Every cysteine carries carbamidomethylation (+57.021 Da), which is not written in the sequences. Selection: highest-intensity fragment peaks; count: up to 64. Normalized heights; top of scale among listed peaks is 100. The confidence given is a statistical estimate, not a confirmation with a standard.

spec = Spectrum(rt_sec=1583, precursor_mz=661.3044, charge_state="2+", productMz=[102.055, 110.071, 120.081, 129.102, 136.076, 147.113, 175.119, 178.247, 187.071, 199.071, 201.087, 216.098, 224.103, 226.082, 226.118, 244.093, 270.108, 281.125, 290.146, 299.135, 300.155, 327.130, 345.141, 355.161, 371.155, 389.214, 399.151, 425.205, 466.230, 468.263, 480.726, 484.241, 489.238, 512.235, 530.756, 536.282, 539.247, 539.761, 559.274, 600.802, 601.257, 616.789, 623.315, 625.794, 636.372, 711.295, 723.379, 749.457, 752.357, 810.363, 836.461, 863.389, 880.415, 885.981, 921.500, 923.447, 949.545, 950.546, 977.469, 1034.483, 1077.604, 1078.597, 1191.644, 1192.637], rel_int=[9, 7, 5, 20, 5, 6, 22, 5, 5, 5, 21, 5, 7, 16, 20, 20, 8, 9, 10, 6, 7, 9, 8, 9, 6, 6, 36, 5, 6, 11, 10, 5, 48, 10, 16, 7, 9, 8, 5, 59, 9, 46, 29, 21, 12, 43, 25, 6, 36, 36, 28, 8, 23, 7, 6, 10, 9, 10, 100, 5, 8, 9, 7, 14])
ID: ENTPQESFVDR
Match confidence: 0.99
Modifications: none
Calculated monoisotopic mass: 1320.5946 Da
Explained intensity: 40%
Bond coverage: 9 of 10
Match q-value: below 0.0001
Peak identities: 102.055 a1, 120.081 imm(F), 175.119 y1, 216.098 a2, 226.082 b2-18, 244.093 b2, 290.146 y2, 327.130 b3-18, 345.141 b3, 355.161 internal PQE, 389.214 y3, 480.726 y8-17^2, 489.238 y8^2, 530.756 y9-18^2, 536.282 y4, 539.761 y9^2, 623.315 y5, 752.357 y6, 863.389 y7-17, 880.415 y7, 977.469 y8

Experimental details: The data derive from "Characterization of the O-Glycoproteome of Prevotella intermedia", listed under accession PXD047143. Species of origin: Prevotella intermedia ATCC 25611 = DSM 20706. The sample: strain: ATCC 25611. For digestion, trypsin was used. Tandem mass spectra were obtained on Orbitrap Fusion Lumos.